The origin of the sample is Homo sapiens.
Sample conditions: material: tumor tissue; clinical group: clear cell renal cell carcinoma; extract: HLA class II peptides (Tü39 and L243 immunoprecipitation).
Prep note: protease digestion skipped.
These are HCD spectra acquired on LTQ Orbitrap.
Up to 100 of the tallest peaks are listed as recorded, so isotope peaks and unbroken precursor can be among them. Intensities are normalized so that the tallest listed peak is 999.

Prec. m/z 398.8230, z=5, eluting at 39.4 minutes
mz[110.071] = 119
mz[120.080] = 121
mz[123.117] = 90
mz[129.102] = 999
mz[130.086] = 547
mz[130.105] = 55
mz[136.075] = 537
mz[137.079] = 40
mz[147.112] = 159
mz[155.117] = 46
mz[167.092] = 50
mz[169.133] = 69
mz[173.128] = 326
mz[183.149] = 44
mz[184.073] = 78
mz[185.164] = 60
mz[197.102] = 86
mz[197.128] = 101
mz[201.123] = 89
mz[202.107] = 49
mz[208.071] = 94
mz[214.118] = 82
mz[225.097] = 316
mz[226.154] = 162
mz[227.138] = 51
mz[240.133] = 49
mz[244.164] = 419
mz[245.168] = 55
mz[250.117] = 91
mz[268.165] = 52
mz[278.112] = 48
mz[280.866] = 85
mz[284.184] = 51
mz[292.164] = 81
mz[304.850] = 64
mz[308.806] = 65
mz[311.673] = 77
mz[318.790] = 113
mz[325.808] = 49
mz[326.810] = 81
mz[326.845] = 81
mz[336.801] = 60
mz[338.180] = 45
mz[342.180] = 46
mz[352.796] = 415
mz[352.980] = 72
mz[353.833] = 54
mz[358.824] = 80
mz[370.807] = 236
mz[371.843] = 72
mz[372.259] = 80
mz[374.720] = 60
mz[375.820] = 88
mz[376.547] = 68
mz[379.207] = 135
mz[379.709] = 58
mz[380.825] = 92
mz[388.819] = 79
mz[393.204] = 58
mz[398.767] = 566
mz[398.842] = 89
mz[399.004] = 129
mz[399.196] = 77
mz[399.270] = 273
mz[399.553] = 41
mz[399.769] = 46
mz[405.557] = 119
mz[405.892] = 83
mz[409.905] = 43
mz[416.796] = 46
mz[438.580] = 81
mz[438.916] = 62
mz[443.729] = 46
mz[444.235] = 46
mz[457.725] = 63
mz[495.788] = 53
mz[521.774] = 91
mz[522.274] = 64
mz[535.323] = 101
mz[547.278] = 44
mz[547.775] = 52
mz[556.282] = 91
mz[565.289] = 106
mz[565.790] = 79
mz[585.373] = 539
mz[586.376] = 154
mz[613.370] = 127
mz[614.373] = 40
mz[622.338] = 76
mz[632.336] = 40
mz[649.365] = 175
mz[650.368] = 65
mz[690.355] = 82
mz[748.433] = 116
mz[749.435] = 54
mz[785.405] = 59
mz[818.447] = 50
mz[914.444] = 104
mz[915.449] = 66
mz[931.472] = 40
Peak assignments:
147.112,y1 +K
244.164,y2 +P
372.259,y3 +K
535.323,y4 +Y
268.165,y4^2
649.365,y5 +N
748.433,y6 +V
374.720,y6^2
225.097,b2 +SH
338.180,b3 +L
622.338,b5 +RQ
311.673,b5^2
785.405,b6 +Y
393.204,b6^2
914.444,b7 +E
457.725,b7^2
521.774,b8^2 +K
565.289,b9^2 +S
129.102,y1-H2O
130.086,y1-NH3
226.154,y2-H2O
227.138,y2-NH3
632.336,y5-NH3
818.447,y13-NH3^2
556.282,b9-H2O^2
197.102,a2
110.071,immonium H
136.075,immonium Y
130.105,y1-H2O+i
137.079,immonium Y+i
245.168,y2+i
522.274,b8^2+i
565.790,b9^2+i
650.368,y5+i
749.435,y6+i
915.449,b7+i
Sequence: SHLRQYEKSIVNYKPK
Confidence in the match: 99%
Not ruled out: none close
PTMs: none; Calculated mass: 1989.0796 Da; Share of listed intensity explained: 45%; Bonds covered: 13 of 15; Protein: Alpha-actinin-1 (ACTN1, P12814); Location: 669-684; Precursor neutral mass: 1989.079 Da